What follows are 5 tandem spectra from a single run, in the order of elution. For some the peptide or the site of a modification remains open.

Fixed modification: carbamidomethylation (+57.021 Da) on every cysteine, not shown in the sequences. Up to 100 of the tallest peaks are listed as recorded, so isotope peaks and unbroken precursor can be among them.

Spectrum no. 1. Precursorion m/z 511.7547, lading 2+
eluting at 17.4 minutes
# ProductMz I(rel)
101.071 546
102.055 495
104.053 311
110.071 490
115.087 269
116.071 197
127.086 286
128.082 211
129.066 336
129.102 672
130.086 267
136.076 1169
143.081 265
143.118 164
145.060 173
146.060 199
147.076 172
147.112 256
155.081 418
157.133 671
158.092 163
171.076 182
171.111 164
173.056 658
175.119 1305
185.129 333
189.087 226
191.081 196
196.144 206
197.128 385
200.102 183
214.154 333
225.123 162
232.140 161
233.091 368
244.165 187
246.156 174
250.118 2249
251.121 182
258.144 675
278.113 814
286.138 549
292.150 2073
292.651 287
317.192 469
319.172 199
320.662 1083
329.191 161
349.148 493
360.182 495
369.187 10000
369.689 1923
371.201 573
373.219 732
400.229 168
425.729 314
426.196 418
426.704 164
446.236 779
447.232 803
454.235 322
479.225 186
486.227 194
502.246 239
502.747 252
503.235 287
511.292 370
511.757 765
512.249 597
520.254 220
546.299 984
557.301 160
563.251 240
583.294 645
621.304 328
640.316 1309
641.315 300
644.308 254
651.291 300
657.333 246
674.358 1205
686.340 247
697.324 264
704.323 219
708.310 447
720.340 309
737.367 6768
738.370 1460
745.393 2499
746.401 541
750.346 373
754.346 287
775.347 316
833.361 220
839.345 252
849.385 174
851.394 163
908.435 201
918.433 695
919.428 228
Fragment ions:
745.393,y(7)
250.118,a(2)
175.119,y(1)
674.358,y(6)
136.076,immonium Y
546.299,y(5)
278.113,b(2)
447.232,y(4)
511.757,p++
101.071,immonium Q
746.401,y(7) isotope
349.148,b(3)
503.235,p-NH3++
502.747,p-H2O++
657.333,y(6)-NH3
319.172,y(3)
251.121,a(2) isotope
158.092,y(1)-NH3
232.140,y(2)
Call: NYAQVQSGR
Match confidence: 95%
Other contenders: n/a
Mods: none
Probably mixed in: DGLPGHEAAR (2+), giving b(2) 173.056, y(2) 246.156, b(3) 286.138, y(3) 317.192, y(4) 446.236, y(5) 583.294, y(6) 640.316, y(7) 737.367

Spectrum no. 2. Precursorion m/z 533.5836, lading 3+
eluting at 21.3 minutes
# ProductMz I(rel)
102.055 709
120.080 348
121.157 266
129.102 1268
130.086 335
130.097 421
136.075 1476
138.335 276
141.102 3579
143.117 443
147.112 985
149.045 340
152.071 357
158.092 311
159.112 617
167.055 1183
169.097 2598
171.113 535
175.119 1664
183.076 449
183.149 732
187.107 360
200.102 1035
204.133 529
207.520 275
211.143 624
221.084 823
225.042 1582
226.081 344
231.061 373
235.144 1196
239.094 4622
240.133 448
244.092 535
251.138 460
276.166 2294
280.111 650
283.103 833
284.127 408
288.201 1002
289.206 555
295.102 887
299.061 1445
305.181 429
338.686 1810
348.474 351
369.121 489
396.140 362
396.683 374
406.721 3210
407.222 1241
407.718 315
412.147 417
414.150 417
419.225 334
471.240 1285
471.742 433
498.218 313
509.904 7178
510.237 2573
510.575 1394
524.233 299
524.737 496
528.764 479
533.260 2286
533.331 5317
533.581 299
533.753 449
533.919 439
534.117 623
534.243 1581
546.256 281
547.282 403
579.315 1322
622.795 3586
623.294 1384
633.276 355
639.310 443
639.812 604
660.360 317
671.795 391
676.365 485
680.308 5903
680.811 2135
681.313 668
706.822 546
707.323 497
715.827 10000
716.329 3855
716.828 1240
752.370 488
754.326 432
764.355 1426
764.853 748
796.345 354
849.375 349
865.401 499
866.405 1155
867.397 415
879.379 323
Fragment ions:
715.827,y(13)++
509.904,y(14)+++
680.308,y(12)++
716.329,y(13)++ isotope
622.795,y(11)++
141.102,a(2)
406.721,y(7)++
169.097,b(2)
510.237,y(14)+++ isotope
276.166,y(2)
680.811,y(12)++ isotope
175.119,y(1)
764.355,y(14)++
510.575,y(14)+++ 2nd isotope
623.294,y(11)++ isotope
471.240,y(8)++
407.222,y(7)++ isotope
716.828,y(13)++ 2nd isotope
764.853,y(14)++ isotope
102.055,immonium E
681.313,y(12)++ 2nd isotope
706.822,y(13)-H2O++
707.323,y(13)-H2O++ isotope
240.133,b(3)
533.919,p+++ isotope
471.742,y(8)++ isotope
671.795,y(12)-NH3++
158.092,y(1)-NH3
533.581,p+++
Call: APADSTDEPRGPETR
Match confidence: 98%
Other contenders: n/a
Mods: none

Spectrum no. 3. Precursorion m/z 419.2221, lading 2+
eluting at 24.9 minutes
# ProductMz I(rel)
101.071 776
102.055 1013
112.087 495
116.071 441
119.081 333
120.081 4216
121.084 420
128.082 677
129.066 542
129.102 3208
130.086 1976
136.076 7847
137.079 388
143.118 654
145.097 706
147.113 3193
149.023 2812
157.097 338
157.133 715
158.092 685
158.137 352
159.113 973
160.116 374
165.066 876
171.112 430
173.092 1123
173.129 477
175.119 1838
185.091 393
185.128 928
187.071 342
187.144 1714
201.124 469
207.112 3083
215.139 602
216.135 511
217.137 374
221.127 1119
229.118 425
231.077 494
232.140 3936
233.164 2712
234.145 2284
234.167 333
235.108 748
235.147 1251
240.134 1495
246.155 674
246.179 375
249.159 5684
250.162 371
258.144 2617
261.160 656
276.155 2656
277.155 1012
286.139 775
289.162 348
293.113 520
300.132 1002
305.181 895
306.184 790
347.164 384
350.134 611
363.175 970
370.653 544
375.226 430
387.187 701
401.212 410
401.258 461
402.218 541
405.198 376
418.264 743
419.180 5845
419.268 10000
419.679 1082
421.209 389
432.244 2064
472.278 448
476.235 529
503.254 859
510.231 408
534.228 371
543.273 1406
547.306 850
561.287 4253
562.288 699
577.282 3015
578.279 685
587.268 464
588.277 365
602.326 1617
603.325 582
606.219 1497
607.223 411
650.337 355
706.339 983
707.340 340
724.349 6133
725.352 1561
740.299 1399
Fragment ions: none made
Call: no confident match

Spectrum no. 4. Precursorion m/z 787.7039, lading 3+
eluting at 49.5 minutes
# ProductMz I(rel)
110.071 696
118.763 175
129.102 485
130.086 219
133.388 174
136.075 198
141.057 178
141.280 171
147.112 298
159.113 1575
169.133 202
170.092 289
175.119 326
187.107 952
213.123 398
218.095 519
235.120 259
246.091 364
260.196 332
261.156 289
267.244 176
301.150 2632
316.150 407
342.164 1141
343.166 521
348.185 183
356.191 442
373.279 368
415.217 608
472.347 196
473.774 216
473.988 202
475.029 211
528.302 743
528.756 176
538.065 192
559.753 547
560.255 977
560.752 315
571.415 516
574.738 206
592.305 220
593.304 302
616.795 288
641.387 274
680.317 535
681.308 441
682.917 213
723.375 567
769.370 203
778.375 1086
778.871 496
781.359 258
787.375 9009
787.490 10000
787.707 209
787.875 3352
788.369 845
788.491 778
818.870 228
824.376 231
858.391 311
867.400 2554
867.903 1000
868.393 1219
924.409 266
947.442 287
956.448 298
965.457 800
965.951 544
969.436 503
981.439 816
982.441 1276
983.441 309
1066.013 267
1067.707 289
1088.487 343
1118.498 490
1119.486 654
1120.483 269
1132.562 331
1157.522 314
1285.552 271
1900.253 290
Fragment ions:
301.150,b(3)
867.400,y(17)++
159.113,a(2)
867.903,y(17)++ isotope
187.107,b(2)
965.457,y(19)++
110.071,immonium H
965.951,y(19)++ isotope
680.317,y(7)
969.436,y(10)
129.102,y(1)-H2O
1157.522,y(12)
858.391,y(17)-H2O++
147.112,y(1)
956.448,y(19)-H2O++
261.156,y(2)
781.359,y(8)
818.870,y(16)++
130.086,y(1)-NH3
348.185,y(3)
Call: SVNMPVPHDVQSTTSTGSTSSNK
Match confidence: 99%
Other contenders: n/a
Mods: none

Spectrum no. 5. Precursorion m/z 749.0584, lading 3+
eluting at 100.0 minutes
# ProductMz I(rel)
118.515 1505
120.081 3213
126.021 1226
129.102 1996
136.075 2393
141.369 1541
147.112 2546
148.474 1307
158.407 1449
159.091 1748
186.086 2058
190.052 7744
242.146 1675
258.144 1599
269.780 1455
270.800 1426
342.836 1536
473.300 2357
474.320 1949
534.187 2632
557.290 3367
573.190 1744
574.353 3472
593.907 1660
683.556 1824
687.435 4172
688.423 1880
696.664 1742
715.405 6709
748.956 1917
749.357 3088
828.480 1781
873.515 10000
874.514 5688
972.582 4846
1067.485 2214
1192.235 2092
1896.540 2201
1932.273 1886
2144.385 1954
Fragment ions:
873.515,y(7)
190.052,b(1)
874.514,y(7) isotope
972.582,y(8)
687.435,y(6)
574.353,y(5)
534.187,b(4)
147.112,y(1)
186.086,int GQ
129.102,y(1)-H2O
159.091,immonium W
573.190,b(5)-H2O
242.146,int QL
Call: [Acetyl]-M[Oxidation]ENTGIAEAGQLVWLTNVLK
Match confidence: 90%
Other contenders: n/a
Mods: acetylation on the N-terminus and oxidation on M1

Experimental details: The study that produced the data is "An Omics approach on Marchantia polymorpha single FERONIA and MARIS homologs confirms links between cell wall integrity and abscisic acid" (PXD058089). The sample was obtained from Marchantia polymorpha. The sample: run type: fraction series; material: thallus with rhizoids; pooled conditions: Tak-1, Tak-2, Mpfer-1, Mpmri-1; extract: strong cation exchange fractionation; fraction: SCX fraction 5. Protein digestion was performed with trypsin. MS2 spectra: HCD, acquired on Q Exactive Plus.